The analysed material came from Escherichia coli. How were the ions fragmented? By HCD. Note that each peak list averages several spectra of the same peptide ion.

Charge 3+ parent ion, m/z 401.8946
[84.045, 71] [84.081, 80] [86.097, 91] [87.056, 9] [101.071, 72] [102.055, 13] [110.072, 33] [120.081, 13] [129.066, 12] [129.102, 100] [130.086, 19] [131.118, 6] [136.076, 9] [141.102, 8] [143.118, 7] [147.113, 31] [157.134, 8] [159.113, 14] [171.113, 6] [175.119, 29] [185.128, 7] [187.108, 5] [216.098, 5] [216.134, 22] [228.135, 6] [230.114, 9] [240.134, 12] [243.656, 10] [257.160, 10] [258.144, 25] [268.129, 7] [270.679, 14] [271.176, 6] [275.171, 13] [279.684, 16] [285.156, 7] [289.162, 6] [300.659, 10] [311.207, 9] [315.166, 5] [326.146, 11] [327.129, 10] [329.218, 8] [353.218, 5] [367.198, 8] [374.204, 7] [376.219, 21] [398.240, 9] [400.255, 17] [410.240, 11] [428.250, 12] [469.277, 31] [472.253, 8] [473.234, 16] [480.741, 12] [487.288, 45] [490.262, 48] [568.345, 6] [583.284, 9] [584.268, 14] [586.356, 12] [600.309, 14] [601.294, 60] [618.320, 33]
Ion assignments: imm. Q-17 at 84.045; imm. K-17 at 84.081; imm. L/I at 86.097; imm. N at 87.056; imm. Q at 101.071; y1-18 at 129.102; y1-17 at 130.086; y1 at 147.113; int IA-28 at 157.134; int SV-28 at 159.113; int IA at 185.128; int SV at 187.108; int NT at 216.098; b2 at 216.134; int VQ at 228.135; int TQ at 230.114; y2-18 at 257.160; y2-17 at 258.144; y2 at 275.171; y5-18^2+ at 300.659; b3-18 at 311.207; int SVQ at 315.166; b3 at 329.218; y3 at 376.219; b4 at 400.255; b5-18 at 469.277; y4-18 at 472.253; y4-17 at 473.234; b5 at 487.288; y4 at 490.262; b6-18 at 568.345; b6 at 586.356; y5-18 at 600.309; y5-17 at 601.294; y5 at 618.320
Shortlist:
- SKIASVQNTQK (prob. 99%)
Molecular formula: C50H90N16O18
Calculated mass: 1202.6619 Da
Backbone bonds with an ion: 9 of 10
From protein: ATP synthase gamma chain (atpG, P0ABA6)
Protein positions: 9-19
Species: Escherichia coli
Order not fixed by the main ion series: S1-K2